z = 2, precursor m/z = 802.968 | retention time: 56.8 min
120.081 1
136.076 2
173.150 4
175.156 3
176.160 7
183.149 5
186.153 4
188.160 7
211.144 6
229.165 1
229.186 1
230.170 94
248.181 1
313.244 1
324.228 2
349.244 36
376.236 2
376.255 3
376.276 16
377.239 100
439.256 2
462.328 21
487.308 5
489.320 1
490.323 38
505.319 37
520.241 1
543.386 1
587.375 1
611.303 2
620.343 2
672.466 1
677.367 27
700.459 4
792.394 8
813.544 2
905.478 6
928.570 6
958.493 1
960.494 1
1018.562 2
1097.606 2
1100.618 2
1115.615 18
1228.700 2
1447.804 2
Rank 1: [TMT6plex]-FIPLLDGDEK[TMT6plex]
Certainty: 0.99
Molecular formula: C69[13C]8H123N13[15N]2O21
Calculated monoisotopic mass: 1603.9227 Da
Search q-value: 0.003
Source protein: Microtubule-associated protein 4 (Map4, P27546)
Protein's organism: Mus musculus
Cleavage: one end was not made by the enzyme
Ion assignments: 377.239 b1, 230.170 tag ion, 490.323 b2, 505.319 y2, 349.244 a1, 677.367 y4, 462.328 a2, 1115.615 y8, 376.276 y1, 792.394 y5, 905.478 y6, 928.570 b6, 211.144 internal IP, 183.149 internal IP-28, 487.308 y2-18, 700.459 b4, 324.228 internal IPL, 1228.700 y9, 620.343 y3, 813.544 b5, 1018.562 y7, 439.256 internal PLLD, 1100.618 b8, 1097.606 y8-18, 611.303 internal PLLDGD, 672.466 a4, 587.375 b3, 120.081 imm F

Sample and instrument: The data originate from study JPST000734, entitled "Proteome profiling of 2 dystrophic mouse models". Sample organism: Mus musculus. Sample conditions: strain: C57BL/6 background; material: tibialis anterior muscle; health: mixed: healthy and Duchenne muscular dystrophy models; time: 80 weeks of age; multiplexed genotypes: wild type, mdx, mdx52 (3 mice each); fraction: IEF fraction 25. Digestion of the proteins employed trypsin. Mass spectrometer Q Exactive, fragmentation HCD.